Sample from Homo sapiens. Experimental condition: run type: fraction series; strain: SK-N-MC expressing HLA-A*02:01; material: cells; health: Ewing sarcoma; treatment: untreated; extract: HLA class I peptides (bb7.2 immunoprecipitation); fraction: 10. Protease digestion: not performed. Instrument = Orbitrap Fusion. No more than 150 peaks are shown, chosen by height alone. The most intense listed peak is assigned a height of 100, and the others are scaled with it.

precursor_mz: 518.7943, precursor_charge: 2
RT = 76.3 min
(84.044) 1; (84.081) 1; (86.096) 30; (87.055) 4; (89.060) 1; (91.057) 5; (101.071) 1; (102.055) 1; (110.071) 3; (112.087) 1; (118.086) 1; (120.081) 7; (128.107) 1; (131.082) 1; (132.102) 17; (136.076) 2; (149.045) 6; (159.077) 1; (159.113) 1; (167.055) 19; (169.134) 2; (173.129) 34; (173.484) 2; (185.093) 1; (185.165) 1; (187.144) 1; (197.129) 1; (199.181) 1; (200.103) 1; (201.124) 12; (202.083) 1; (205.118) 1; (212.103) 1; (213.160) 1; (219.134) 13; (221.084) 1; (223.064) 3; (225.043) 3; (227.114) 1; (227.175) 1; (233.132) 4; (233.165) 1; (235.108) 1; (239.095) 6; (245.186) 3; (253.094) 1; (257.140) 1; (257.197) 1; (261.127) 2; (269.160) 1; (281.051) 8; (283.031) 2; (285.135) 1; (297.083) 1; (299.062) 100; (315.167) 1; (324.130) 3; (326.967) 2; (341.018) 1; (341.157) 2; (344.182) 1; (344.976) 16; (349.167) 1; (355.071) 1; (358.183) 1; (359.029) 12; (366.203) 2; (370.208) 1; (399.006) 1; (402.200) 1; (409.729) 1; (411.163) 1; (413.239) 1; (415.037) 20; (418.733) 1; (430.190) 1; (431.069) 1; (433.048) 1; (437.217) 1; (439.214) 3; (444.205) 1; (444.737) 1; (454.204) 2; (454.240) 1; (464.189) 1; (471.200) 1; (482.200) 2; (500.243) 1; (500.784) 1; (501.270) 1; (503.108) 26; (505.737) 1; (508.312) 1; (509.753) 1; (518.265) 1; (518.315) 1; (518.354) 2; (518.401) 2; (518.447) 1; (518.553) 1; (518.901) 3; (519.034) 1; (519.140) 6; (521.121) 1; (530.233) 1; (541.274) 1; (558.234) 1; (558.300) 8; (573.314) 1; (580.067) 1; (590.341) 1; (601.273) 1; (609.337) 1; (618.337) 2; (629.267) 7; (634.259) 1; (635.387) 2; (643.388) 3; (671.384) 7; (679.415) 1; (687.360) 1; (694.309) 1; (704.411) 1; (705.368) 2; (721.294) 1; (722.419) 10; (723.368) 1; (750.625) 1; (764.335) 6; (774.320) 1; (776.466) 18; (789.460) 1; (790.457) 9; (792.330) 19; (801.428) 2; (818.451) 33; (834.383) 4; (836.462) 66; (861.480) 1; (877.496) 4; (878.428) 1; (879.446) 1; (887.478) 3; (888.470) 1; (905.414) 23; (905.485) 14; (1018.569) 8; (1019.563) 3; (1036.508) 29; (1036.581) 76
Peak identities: 132.102 = y1+, 219.134 = y2+, 366.203 = y3+, 635.387 = y5+, 722.419 = y6+, 836.462 = y7+, 418.733 = y7++, 201.124 = b2+, 315.167 = b3+, 402.200 = b4+, 558.300 = b5+, 671.384 = b6+, 818.451 = b7+, 409.729 = b7++, 905.485 = b8+, 704.411 = y6-H2O+, 541.274 = b5-NH3+, 801.428 = b7-NH3+, 887.478 = b8-H2O+, 173.129 = a2+, 643.388 = a6+, 790.457 = a7+, 1036.581 = parent+, 358.183 = int. NSR, 86.096 = imm L/I, 87.055 = imm N, 112.087 = imm R-NH3, 120.081 = imm F
Likeliest peptide: SLNSRLFSL, 0.99
Modified residues: none | Theoretical neutral mass: 1035.5713 Da | Backbone bonds with an ion: 7 of 8 | Protein match: SCAN domain-containing protein 3 (SCAND3, Q6R2W3) | Protein positions: 1033-1041 | Protein's organism: Homo sapiens